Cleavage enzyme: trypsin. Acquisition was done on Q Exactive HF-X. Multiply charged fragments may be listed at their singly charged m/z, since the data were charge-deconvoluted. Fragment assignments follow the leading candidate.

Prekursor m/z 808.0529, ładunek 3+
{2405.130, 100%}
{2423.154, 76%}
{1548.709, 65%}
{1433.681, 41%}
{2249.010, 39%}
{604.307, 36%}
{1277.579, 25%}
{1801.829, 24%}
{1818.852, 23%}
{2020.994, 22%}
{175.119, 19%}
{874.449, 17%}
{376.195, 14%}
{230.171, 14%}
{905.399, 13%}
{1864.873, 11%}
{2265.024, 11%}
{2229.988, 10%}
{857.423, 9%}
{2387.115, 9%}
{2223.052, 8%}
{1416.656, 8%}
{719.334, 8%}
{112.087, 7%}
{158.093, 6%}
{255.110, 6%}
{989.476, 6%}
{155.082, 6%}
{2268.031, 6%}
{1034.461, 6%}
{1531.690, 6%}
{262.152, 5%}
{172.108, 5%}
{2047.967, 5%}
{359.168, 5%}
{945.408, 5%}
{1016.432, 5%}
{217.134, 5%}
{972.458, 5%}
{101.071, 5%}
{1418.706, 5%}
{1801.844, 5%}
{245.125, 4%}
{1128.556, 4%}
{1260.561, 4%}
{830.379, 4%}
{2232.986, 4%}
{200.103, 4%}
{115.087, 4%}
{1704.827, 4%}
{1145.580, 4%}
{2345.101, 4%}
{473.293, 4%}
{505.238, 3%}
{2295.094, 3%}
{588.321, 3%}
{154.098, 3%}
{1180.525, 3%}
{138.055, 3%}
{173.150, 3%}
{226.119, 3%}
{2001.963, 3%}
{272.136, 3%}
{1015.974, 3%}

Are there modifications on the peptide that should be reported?
Yes, it is modified: a TMT 6/10/11-plex tag on K5.

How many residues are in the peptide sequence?
19 amino acid residues.

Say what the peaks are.
175.119 y(1) +R, 262.152 y(2) +S, 376.195 y(3) +N, 505.238 y(4) +E, 604.307 y(5) +V, 719.334 y(6) +D, 905.399 y(8) +GE, 1180.525 y(10) +FQ, 1277.579 y(11) +P, 1433.681 y(12) +R, 1548.709 y(13) +D, 2020.994 y(15) +K[TMT6plex]D, 2223.052 y(17) +SD, 200.103 b(2) +QA, 874.449 b(6), 989.476 b(7) +D, 1145.580 b(8) +R, 1818.852 b(14), 158.093 y(1)-NH3, 245.125 y(2)-NH3, 359.168 y(3)-NH3, 1016.432 y(9)-NH3, 1260.561 y(11)-NH3, 1416.656 y(12)-NH3, 1531.690 y(13)-NH3, 857.423 b(6)-NH3, 972.458 b(7)-NH3, 1128.556 b(8)-NH3, 1801.829 b(14)-NH3, 101.071 a(1), 172.108 a(2), 272.136 DR internal, 473.293 DK[TMT6plex] internal, 588.321 DK[TMT6plex]D internal, 112.087 Imm-R-NH3, 230.171 intact tag

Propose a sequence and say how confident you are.
QASDK[TMT6plex]DDRPFQGEDVENSR [99%]